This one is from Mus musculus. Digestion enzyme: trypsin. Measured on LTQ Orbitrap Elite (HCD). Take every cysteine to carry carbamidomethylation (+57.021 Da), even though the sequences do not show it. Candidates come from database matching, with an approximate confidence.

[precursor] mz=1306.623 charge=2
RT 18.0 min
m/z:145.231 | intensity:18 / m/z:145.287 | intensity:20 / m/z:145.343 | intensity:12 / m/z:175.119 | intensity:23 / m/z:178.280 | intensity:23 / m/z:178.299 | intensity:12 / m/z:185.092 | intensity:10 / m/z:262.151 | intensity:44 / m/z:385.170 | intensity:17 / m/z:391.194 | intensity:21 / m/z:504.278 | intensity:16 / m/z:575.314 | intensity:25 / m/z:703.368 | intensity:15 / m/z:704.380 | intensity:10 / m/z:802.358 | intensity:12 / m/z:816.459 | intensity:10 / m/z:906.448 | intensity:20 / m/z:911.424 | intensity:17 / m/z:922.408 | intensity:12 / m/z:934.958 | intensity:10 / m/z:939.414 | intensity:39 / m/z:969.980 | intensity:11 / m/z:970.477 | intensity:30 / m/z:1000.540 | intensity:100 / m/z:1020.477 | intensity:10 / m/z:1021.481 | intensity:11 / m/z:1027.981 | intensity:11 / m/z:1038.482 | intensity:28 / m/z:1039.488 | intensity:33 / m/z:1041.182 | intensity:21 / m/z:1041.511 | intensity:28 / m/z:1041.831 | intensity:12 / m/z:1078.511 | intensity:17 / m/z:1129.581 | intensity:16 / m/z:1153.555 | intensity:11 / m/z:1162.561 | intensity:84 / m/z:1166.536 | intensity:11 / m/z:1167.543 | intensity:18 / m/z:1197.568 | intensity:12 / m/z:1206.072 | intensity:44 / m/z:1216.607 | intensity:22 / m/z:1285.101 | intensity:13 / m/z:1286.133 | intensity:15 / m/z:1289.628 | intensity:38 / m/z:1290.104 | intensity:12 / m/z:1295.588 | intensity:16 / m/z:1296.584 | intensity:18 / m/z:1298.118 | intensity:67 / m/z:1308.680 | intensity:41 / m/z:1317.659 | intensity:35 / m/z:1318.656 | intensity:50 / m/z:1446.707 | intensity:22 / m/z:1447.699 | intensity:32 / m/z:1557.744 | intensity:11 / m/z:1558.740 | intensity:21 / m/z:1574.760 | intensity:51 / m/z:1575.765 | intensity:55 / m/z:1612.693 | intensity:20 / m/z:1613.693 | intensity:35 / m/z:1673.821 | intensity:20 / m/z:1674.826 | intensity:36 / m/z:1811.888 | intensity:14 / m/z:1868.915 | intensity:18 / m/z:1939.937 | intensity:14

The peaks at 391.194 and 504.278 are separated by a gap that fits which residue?
The peaks are 113.084 apart, matching leucine or isoleucine (L/I) with residue mass 113.084.

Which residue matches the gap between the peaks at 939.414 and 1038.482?
Here the gap is 99.068, a match for valine (V) with its residue mass of 99.068.

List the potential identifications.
{"TTSPATDAGHVQETSEPSLQALESR": "almost certain"}

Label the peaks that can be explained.
y9 = 1000.540, precursor-NH3^2+ = 1298.118, y14 isotope = 1575.765, y14 = 1574.760, y12 isotope = 1318.656, y2 = 262.151, b10 = 939.414, y15 isotope = 1674.826, b16 isotope = 1613.693, y12 = 1317.659, b11 isotope = 1039.488, y13 isotope = 1447.699, b11 = 1038.482, y5 = 575.314, y1 = 175.119, y11 = 1216.607, y13 = 1446.707, y3 = 391.194, y15 = 1673.821, b16 = 1612.693, b13 isotope = 1296.584, b23-NH3^2+ = 1167.543, a10 = 911.424, int PATD = 385.170, y10 = 1129.581, y4 = 504.278, b13 = 1295.588, y6 = 703.368, b9 = 802.358, b11-H2O isotope = 1021.481, y22-NH3^2+ = 1153.555, b12 = 1166.536, y14-NH3 = 1557.744, y18^2+ = 969.980, b2-H2O = 185.092, y7 = 816.459, b11-H2O = 1020.477

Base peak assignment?
Identity of m/z 1000.540: y9 - the last 9 residues (PSLQALESR), charge 1+.

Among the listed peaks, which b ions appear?
b9, b10, b11, b12, b13 and b16.